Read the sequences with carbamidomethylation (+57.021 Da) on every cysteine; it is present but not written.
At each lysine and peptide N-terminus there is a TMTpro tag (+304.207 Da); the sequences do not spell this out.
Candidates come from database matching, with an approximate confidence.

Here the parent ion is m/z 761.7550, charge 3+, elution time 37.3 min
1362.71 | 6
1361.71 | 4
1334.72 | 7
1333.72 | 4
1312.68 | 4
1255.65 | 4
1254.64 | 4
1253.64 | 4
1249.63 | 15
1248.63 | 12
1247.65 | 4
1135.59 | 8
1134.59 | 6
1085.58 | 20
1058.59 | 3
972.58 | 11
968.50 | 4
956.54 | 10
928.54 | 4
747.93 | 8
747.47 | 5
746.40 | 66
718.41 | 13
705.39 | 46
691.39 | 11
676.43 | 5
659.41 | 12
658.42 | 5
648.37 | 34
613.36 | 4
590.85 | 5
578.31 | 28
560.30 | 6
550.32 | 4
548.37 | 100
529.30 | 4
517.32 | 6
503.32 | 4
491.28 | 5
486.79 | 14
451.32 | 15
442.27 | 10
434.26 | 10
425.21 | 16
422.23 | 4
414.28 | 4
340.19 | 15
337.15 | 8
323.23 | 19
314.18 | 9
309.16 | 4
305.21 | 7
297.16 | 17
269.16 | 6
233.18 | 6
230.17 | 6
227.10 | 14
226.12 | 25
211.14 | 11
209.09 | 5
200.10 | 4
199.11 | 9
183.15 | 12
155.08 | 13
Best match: EGSPAPLEPEPGAAQPK - 0.99
PTMs: only the fixed ones | Chemical formula: C89[13C]14H165N21[15N]4O32 | Theoretical neutral mass: 2282.2404 Da | Bonds covered: 11 of 16 | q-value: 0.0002 | From protein: Forkhead box protein K2 (FOXK2, Q01167) | Species: Homo sapiens | Observed mass: 2282.243 Da
Fragment matches: 155.08 PG internal | 183.15 PL-CO internal | 199.11 EP-CO internal | 200.10 AQ internal | 209.09 EP-H2O internal | 211.14 PL internal | 226.12 QP internal | 227.10 EP internal | 297.16 AQP internal | 305.21 intact tag | 340.19 PLE internal | 425.21 PGAAQ internal | 434.26 b1 | 451.32 y1 | 486.79 y7 2+ | 491.28 b2 | 548.37 y2 | 550.32 a3 | 560.30 b3-H2O | 578.31 b3 | 658.42 y3-H2O | 659.41 y3-NH3 | 676.43 y3 | 718.41 a5 | 746.40 b5 | 747.47 y4 | 928.54 a7 | 956.54 b7 | 972.58 y7 | 1085.58 b8

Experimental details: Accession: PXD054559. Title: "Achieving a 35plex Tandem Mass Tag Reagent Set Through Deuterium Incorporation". Biological source: Homo sapiens. Sample details: material: cells. Enzymatic digestion was performed using trypsin. Fragmentation was carried out by HCD.